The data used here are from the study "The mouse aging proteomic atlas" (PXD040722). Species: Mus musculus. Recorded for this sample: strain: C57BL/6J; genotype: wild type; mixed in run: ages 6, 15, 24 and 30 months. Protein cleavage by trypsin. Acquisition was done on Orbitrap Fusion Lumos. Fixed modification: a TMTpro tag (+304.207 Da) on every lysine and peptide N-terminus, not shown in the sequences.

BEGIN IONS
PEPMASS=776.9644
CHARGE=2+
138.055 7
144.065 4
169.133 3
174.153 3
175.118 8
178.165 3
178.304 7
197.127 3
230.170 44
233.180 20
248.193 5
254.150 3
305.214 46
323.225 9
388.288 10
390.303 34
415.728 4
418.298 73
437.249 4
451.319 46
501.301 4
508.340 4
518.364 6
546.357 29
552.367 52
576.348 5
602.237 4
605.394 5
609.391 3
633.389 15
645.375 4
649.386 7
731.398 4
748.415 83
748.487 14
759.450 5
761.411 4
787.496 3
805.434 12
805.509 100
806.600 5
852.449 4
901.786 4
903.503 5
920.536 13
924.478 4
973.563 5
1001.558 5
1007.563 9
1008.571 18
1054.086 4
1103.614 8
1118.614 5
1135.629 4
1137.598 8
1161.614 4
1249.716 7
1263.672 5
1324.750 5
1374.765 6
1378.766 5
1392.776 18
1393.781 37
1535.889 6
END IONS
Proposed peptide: LQSN[Deamidated]GPVTK (high)
Modified residues: deamidation on N4
Formula: C56[13C]14H119N13[15N]4O21
Precursor error: +1.6 ppm
Share of listed intensity explained: 64%
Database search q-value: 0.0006
Protein: Nucleolar and coiled-body phosphoprotein 1 (Nolc1, E9Q5C9)
Residues: 69-77
Observed mass: 1551.914 Da
Residues whose order the peaks leave open: P6-V7
Matched peaks: 451.319 (y1+) | 552.367 (y2+) | 748.487 (y4+) | 805.509 (y5+) | 920.536 (y6+) | 1007.563 (y7+) | 1135.629 (y8+) | 418.298 (b1+) | 546.357 (b2+) | 633.389 (b3+) | 748.415 (b4+) | 805.434 (b5+) | 1001.558 (b7+) | 787.496 (y5-H2O+) | 903.503 (y6-NH3+) | 390.303 (a1+) | 518.364 (a2+) | 605.394 (a3+) | 973.563 (a7+) | 169.133 (int. PV-CO) | 197.127 (int. PV) | 254.150 (int. GPV) | 305.214 (intact tag)